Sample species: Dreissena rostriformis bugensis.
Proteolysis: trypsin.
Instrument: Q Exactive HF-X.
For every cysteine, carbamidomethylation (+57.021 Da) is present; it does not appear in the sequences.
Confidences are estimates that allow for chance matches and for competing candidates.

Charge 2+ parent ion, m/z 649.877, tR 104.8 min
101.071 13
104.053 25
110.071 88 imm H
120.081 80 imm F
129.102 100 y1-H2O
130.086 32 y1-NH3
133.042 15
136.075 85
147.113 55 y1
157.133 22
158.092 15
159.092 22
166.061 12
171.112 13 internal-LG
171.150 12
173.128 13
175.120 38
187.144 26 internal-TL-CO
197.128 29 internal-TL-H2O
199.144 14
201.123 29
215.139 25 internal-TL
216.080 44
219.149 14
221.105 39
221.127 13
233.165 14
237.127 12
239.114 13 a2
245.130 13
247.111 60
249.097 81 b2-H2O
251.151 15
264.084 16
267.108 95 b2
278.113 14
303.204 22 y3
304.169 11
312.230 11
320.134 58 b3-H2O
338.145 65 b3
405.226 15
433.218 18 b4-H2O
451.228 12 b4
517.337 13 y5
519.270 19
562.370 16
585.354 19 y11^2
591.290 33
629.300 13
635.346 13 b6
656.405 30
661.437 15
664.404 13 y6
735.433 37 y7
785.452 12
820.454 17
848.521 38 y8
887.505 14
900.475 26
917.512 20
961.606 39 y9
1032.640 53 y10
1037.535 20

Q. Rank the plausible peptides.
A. EHALLAFTLGVK
Certainty: 0.99
Lower-ranked matches: none